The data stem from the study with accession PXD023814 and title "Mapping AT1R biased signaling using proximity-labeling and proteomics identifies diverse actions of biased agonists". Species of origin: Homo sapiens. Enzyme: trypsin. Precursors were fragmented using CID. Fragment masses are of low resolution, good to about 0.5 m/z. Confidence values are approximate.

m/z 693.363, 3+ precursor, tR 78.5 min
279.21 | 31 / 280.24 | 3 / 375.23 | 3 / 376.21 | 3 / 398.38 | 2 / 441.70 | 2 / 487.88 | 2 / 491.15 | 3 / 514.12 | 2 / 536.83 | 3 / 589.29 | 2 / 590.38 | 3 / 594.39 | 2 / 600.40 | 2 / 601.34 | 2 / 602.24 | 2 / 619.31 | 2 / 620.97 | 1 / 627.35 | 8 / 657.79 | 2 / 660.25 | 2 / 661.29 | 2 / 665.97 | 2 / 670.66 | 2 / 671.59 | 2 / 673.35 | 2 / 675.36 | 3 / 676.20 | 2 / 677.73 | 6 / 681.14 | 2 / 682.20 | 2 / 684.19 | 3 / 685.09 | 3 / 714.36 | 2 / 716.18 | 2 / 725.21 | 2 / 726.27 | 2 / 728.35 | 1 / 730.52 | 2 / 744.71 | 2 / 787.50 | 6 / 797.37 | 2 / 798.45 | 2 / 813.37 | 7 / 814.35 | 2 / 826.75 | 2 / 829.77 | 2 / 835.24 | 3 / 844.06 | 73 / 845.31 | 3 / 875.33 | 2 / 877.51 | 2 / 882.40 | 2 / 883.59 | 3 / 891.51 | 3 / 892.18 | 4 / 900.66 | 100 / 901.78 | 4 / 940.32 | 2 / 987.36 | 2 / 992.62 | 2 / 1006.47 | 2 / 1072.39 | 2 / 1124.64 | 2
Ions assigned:
m/z 279.21: y2
m/z 1006.47: y8
m/z 627.35: b4
m/z 714.36: b5
m/z 813.37: b6
m/z 536.83: b8^2
m/z 665.97: b10^2
m/z 787.50: b12^2
m/z 844.06: b13^2
m/z 900.66: b14^2
m/z 814.35: b6 iso1
Top hit: [TMT6plex]-GQVLSVC[Carbamidomethyl]VEEENIIPY
Estimated confidence: 0.90
Competing matches: nothing close
Modifications: a TMT 6/10/11-plex tag on the N-terminus and carbamidomethylation on C7
Elemental formula: C89[13C]4H149N20[15N]O30S
Theoretical neutral mass: 2077.0604 Da
Explained intensity: 66%
Backbone bonds with an ion: 8 of 15
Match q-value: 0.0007
Taxon: Homo sapiens
Observed mass: 2077.067 Da
Peptide ends: one end was not made by the enzyme